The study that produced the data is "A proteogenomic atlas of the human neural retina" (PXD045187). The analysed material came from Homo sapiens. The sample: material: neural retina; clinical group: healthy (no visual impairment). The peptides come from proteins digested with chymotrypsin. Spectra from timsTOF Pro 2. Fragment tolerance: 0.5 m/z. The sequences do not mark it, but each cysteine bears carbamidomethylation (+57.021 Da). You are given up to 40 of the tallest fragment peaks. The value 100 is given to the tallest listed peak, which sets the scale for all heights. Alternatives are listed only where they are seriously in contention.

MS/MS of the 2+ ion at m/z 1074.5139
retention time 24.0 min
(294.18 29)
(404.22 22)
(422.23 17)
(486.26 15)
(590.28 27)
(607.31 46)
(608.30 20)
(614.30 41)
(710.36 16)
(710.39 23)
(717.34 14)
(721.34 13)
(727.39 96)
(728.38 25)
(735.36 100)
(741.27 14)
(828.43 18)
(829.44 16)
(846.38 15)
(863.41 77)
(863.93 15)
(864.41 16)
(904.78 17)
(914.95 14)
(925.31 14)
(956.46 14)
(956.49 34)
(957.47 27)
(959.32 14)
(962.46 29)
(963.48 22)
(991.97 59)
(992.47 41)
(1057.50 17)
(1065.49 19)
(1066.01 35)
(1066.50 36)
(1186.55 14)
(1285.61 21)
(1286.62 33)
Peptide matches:
  ATNAQQITQTEVQQGQQQF (confidence 99%)
Calculated mass: 2147.0243 Da | Mass error: -5.2 ppm | Intensity explained: 70% | Neutral mass: 2147.013 Da | Order taken from the database: A1-Q5, G15-Q16, Q18-F19
What each peak is:
* 294.18 = y2
* 404.22 = y3-H2O
* 422.23 = y3
* 486.26 = b5
* 590.28 = y5-NH3
* 607.31 = y5
* 608.30 = y5 isotope
* 614.30 = b6
* 710.39 = b7-NH3
* 717.34 = y6-H2O
* 727.39 = b7
* 728.38 = b7 isotope
* 735.36 = y6
* 828.43 = b8
* 846.38 = y7-NH3
* 863.41 = y7
* 956.49 = b9
* 962.46 = y8
* 963.48 = y8 isotope
* 1057.50 = b10
* 1066.01 = prec-H2O++
* 1066.50 = prec-NH3++
* 1186.55 = b11
* 1285.61 = b12